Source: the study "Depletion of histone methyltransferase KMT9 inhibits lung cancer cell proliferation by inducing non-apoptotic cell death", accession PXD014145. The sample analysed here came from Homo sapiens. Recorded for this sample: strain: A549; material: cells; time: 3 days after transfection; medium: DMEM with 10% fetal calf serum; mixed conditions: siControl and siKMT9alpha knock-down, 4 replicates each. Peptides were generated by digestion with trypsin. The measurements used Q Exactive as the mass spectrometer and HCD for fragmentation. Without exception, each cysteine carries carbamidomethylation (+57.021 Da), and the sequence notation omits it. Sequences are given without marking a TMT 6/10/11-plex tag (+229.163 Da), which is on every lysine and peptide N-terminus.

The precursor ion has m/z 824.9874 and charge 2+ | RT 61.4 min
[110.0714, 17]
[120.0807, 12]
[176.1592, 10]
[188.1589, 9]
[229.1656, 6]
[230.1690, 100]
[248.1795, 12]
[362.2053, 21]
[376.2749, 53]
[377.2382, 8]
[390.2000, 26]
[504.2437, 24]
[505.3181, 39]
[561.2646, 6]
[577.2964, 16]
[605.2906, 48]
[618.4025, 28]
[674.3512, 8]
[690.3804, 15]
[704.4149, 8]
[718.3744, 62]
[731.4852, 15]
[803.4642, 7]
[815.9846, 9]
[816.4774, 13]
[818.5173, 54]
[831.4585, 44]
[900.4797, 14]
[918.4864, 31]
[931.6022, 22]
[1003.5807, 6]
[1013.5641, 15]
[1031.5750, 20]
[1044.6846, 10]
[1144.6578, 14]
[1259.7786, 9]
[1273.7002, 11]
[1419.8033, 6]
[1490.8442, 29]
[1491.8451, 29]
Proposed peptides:
#1 CNTLISLIEK | high, 99%
Modifications: only the fixed ones
Molecular formula: C67[13C]8H131N15[15N]2O21S
Theoretical neutral mass: 1647.9635 Da
Matched intensity: 82%
Protein match: SWI/SNF-related matrix-associated actin-dependent regulator of chromatin subfamily A member 1 (SMARCA1, P28370)
Residues whose order the peaks leave open: none
Peak identities: intact tag = 230.1690, a1 = 362.2053, y1 = 376.2749, b1 = 390.2000, b2 = 504.2437, y2 = 505.3181, a3 = 577.2964, b3 = 605.2906, y3 = 618.4025, a4 = 690.3804, b4 = 718.3744, y4 = 731.4852, a5 = 803.4642, prec-H2O^2 = 815.9846, prec-NH3^2 = 816.4774, y5 = 818.5173, b5 = 831.4585, b6-H2O = 900.4797, b6 = 918.4864, y6 = 931.6022, a7 = 1003.5807, b7-H2O = 1013.5641, b7 = 1031.5750, y7 = 1044.6846, b8 = 1144.6578, y9 = 1259.7786, b9 = 1273.7002